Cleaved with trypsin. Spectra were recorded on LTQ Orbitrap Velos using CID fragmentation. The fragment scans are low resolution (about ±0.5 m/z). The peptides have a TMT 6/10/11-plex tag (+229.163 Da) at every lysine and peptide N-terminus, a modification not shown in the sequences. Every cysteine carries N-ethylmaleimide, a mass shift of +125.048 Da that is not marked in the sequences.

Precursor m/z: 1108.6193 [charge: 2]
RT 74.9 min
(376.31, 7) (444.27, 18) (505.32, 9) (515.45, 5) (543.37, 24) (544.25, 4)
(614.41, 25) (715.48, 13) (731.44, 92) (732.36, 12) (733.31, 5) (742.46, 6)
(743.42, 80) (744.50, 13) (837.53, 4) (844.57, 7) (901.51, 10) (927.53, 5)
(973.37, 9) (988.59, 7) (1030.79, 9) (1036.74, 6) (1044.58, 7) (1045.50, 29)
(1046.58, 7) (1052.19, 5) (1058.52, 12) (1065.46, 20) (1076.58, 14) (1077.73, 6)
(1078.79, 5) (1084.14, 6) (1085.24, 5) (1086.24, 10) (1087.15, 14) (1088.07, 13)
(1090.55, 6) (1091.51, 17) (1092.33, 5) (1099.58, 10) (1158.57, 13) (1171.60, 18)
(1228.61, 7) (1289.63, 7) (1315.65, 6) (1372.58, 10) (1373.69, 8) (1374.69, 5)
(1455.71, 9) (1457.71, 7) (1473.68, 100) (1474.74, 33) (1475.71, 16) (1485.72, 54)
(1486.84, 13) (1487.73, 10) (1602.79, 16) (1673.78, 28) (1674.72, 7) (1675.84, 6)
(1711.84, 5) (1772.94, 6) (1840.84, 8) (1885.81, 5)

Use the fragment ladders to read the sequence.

Precursor m/z = 1108.6193, charge = 2+, neutral mass = 2215.224 Da.

The y series is read from the C-terminus and starts from water plus a proton (19.018):
y1 376.31: +357.29 = K(+229.16)
y2 505.32: +129.01 = E
y4 731.44: +226.12 = possibly E + P, or L/I + L/I
y5 844.57: +113.13 = L/I
y6 901.51: +56.94 = G
y7 988.59: +87.08 = S
y8 1045.50: +56.91 = G
y9 1158.57: +113.07 = L/I
y10 1289.63: +131.06 = M
y12 1473.68: +184.05 = possibly A + L/I, or P + S
y13 1602.79: +129.11 = E
y14 1673.78: +70.99 = A
y15 1772.94: +99.16 = V
Last y ion to MH+: 443.29 = possibly D + V, or L/I + T, after taking off the terminal +229.16

Reading from the N-terminal end, the b series starts at a proton (1.007):
b2 444.27: +443.26 = possibly D + V, or L/I + T, after taking off the terminal +229.16
b3 543.37: +99.10 = V
b4 614.41: +71.04 = A
b5 743.42: +129.01 = E
b7 927.53: +184.11 = possibly A + L/I, or P + S
b8 1058.52: +130.99 = M
b9 1171.60: +113.08 = L/I
b10 1228.61: +57.01 = G
b11 1315.65: +87.04 = S
b12 1372.58: +56.93 = G
b13 1485.72: +113.14 = L/I
b15 1711.84: +226.12 = possibly E + P, or L/I + L/I
b16 1840.84: +129.00 = E
Last b ion to whole peptide (MH+, less water): 357.38 = K(+229.16)

Sequence with mass gaps: [443.26 Da]VAE[184.11 Da]MLGSGL[226.12 Da]EK. Each L may be isoleucine.

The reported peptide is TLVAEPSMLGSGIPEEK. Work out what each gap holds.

- (tmt)-TL: calculated 443.295, observed 443.26
- PS: calculated 184.085, observed 184.11
- PE: calculated 226.095, observed 226.12
Calculated mass 2215.218 Da; observed 2215.224 Da.

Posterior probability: 99%
Peak assignments: y1 at 376.31, b2 at 444.27, y2 at 505.32, a3 at 515.45, b3 at 543.37, b3 isotope at 544.25, b4 at 614.41, a5 at 715.48, y4 at 731.44, y4 isotope at 732.36, b5 at 743.42, b5 isotope at 744.50, y14 2+ at 837.53, y5 at 844.57, y6 at 901.51, b7 at 927.53, y7 at 988.59, y8 at 1045.50, y8 isotope at 1046.58, b8 at 1058.52, p-H2O 2+ at 1099.58, y9 at 1158.57, b9 at 1171.60, b10 at 1228.61, y10 at 1289.63, b11 at 1315.65, b12 at 1372.58, b12 isotope at 1373.69, y12-H2O at 1455.71, a13 at 1457.71, y12 at 1473.68, y12 isotope at 1474.74, b13 at 1485.72, b13 isotope at 1486.84, y13 at 1602.79, y14 at 1673.78, y14 isotope at 1674.72, b15 at 1711.84, y15 at 1772.94, b16 at 1840.84